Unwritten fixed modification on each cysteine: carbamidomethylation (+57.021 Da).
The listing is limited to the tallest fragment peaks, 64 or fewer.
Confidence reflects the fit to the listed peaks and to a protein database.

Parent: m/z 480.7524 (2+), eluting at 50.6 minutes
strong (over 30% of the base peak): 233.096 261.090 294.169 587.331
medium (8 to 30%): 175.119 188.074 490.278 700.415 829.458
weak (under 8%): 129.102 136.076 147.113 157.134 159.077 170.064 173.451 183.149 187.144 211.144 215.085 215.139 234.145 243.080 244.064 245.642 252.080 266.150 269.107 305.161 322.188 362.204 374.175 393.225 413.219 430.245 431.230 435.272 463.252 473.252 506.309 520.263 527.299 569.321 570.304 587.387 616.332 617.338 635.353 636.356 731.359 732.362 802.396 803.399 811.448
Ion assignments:
587.331	y5
261.090	b2
233.096	a2
294.169	y5^2
490.278	y4
700.415	y6
829.458	y7
175.119	y1
570.304	y5-NH3
322.188	y2
245.642	y4^2
374.175	b3
305.161	y2-NH3
473.252	y4-NH3
393.225	y3
183.149	internal-IP-CO
211.144	internal-IP
811.448	y7-H2O
413.219	internal-PPAF
266.150	internal-PPA
243.080	b2-H2O
Proposed sequence: MEIPPAFR (99%)
Modifications: none; Precursor mass error: +0.4 ppm; Bond coverage: 7 of 7; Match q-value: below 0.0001; Protein match: Fumarate reductase flavoprotein subunit (frdA, A0AA86AJI6); Residues: 592-599; Protein's organism: Sulfurospirillum multivorans; Precursor neutral mass: 959.490 Da; Order not shown by the fragments: none

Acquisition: Species listed for the study: Sulfurospirillum multivorans and Sulfurospirillum cavolei NBRC 109482. Experimental condition: material: cells; extract: crude extract, short SDS gel cleanup. Proteolytic enzyme: trypsin. MS instrument: Orbitrap Fusion | fragmentation: HCD.